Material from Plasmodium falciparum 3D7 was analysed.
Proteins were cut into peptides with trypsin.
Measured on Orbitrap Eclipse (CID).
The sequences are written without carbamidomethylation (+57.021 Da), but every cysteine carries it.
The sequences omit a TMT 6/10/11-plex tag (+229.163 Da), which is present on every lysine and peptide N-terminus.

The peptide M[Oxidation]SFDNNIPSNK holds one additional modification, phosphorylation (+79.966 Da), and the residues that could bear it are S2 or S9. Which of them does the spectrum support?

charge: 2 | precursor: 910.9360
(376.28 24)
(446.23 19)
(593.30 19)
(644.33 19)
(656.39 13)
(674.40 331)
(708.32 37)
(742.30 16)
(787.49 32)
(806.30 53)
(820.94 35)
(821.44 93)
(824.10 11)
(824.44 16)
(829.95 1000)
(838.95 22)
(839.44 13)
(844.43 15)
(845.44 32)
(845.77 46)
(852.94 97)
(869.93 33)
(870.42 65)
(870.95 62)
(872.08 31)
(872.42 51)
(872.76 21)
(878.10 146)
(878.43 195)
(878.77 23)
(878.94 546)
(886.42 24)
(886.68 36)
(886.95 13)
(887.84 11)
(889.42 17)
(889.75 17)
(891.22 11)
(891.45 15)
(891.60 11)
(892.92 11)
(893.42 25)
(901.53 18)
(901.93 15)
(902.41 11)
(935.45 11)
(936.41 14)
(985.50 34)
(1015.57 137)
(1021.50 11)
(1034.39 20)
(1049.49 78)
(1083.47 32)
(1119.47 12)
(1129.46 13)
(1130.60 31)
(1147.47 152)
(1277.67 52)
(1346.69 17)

The modification is on S2: M[Oxidation]S[Phospho]FDNNIPSNK. Compatible with y4 at 674.40, y7 at 1015.57 and b7 at 1147.47: S2. Not compatible: S9.

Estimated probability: 99%
Explained peaks:
376.28,y1
674.40,y4
787.49,y5
901.53,y6
1015.57,y7
1130.60,y8
1277.67,y9
806.30,b4
1034.39,b6
1147.47,b7
656.39,y4-H2O
1346.69,y10-H3PO4
446.23,b2-H3PO4
593.30,b3-H3PO4
708.32,b4-H3PO4
742.30,b4-CH4SO
936.41,b6-H3PO4
1049.49,b7-H3PO4
1083.47,b7-CH4SO
1129.46,b7-H2O
1119.47,a7
878.94,precursor-CH4SO^2
901.93,precursor-H2O^2